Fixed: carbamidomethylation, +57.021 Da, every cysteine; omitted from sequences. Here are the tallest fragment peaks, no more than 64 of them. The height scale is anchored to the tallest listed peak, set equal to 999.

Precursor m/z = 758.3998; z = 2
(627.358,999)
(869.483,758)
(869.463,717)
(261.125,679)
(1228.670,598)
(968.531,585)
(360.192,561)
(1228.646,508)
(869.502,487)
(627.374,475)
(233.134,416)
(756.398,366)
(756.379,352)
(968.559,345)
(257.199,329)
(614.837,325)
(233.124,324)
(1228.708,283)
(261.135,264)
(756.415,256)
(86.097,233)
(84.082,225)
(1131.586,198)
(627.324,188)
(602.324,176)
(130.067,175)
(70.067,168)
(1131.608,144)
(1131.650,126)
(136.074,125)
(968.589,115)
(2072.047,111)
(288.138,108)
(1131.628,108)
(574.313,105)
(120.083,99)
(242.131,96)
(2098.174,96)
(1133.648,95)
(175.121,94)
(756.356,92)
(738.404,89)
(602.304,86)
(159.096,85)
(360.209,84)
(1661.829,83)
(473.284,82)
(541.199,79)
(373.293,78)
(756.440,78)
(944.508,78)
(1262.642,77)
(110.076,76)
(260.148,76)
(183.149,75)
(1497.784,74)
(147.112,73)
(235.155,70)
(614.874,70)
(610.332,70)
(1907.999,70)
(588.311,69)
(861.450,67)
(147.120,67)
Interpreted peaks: Imm-P at 70.067 | Imm-L/I at 86.097 | Imm-Y at 136.074 | y1 at 175.121 | b2 at 288.138 | PYV internal at 360.192 | y7-NH3 at 610.332 | y12++ at 614.837 | y7 at 627.358 | y8-H2O at 738.404 | y8 at 756.398 | y9 at 869.483 | y10 at 968.559 | y11 at 1131.608 | y12 at 1228.670
Candidate peptides:
1) WTPYVIEPAAGVGR - 99%
Protein: Glycine--tRNA ligase (glyQS, A0ABN8UYR7); Residues: 315-328; Neutral mass: 1514.785 Da; Order not fixed by the main ion series: W1-T2, P8-G13

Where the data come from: Origin (species): Streptomyces globisporus. Recorded for this sample: material: mycelium; setting: rhizosphere isolate of wild medicinal plants; medium: ISP-4 broth; time: 3 days growth; extract: intracellular proteins, tryptic digest. Enzyme used for proteolysis: trypsin. Instrument: TripleTOF 5600.